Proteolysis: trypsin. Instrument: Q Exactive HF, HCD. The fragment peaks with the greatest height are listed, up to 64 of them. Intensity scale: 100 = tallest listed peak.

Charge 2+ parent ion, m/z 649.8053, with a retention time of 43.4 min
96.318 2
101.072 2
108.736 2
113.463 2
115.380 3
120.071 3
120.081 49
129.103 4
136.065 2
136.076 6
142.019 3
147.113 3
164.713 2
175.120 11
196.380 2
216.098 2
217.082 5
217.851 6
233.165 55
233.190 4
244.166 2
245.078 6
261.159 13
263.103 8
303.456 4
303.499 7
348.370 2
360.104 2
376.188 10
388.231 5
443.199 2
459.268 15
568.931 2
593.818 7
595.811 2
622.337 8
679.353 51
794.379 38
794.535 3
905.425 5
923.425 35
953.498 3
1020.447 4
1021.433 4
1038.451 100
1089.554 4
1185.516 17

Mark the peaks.
120.081 -> immonium F | 136.076 -> immonium Y | 175.120 -> y1 | 217.082 -> int. DE-28 | 233.165 -> a2 | 245.078 -> int. DE | 261.159 -> b2 | 263.103 -> int. FD | 360.104 -> int. DED | 376.188 -> b3 | 388.231 -> y3 | 459.268 -> y4 | 622.337 -> y5 | 679.353 -> y6 | 794.379 -> y7 | 923.425 -> y8 | 1020.447 -> y9-18 | 1021.433 -> y9-17 | 1038.451 -> y9 | 1185.516 -> y10

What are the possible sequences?
  LFDEDGYANVR	99%

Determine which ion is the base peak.
The peak at m/z 1038.451 is assigned to y9, which represents the last 9 residues (DEDGYANVR), charge 1+.

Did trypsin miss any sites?
No.